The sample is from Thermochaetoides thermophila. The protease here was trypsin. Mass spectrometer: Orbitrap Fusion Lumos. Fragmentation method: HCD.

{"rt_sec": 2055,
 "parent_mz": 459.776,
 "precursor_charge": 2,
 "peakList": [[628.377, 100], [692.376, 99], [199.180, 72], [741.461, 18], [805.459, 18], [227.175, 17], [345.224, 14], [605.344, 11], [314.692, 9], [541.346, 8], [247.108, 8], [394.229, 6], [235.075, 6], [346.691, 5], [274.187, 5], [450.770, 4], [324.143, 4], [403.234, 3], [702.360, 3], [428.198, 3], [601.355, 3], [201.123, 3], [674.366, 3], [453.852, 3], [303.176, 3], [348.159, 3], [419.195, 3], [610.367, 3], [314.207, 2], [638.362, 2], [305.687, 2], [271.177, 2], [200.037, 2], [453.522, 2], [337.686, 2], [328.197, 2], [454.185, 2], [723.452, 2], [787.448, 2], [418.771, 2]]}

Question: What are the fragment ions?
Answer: {"a2": 199.180, "LS internal": 201.123, "b2": 227.175, "SM[Oxidation] internal": 235.075, "y5-CH4SO(2+)": 271.177, "y2": 274.187, "y5(2+)": 303.176, "b3": 314.207, "y6-CH4SO(2+)": 314.692, "y3-NH3": 328.197, "y6-H2O(2+)": 337.686, "y3": 345.224, "y6(2+)": 346.691, "LSM[Oxidation] internal": 348.159, "y7-H2O(2+)": 394.229, "y7(2+)": 403.234, "SM[Oxidation]LA internal": 419.195, "precursor-H2O(2+)": 450.770, "y5-CH4SO": 541.346, "y5": 605.344, "y6-CH4SO": 628.377, "y6-H2O": 674.366, "y6": 692.376, "y7-CH4SO": 741.461, "y7-H2O": 787.448, "y7": 805.459}

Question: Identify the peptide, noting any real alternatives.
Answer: LLSM[Oxidation]LAVR - 0.99

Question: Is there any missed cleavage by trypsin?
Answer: Count: 0.

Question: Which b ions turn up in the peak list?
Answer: b2 and b3.

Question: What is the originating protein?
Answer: J domain-containing protein (CTHT_0059270, G0SD81, Chaetomium thermophilum), residues 243 to 250.